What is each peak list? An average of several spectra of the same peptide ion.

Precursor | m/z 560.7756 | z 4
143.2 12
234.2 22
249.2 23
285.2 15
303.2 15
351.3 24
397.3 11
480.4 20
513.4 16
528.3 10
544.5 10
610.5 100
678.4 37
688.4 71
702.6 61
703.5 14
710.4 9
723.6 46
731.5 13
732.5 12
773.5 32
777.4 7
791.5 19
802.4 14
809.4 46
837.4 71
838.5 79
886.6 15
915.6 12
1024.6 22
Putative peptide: EREFGSMYTDWDILPPRK (prob. 90%)
Theoretical neutral mass: 2239.0732 Da
Matched intensity: 67%
Bond coverage: 7 of 17
Residues the ladder does not order: E1-M7, Y8-D10, R17-K18
Annotation:
143.2 12 none
234.2 22 none
249.2 23 y4^2
285.2 15 none
303.2 15 y2
351.3 24 none
397.3 11 b3-18
480.4 20 y4-17
513.4 16 none
528.3 10 none
544.5 10 none
610.5 100 y5
678.4 37 none
688.4 71 b6-18
702.6 61 y11^2
703.5 14 none
710.4 9 none
723.6 46 y6
731.5 13 none
732.5 12 none
773.5 32 none
777.4 7 none
791.5 19 none
802.4 14 y13-18^2
809.4 46 a7
837.4 71 b7
838.5 79 y7
886.6 15 none
915.6 12 none
1024.6 22 y8

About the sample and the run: Sample origin: Zea mays. Fragmented using HCD. The fragment scans are low resolution (about ±0.5 m/z).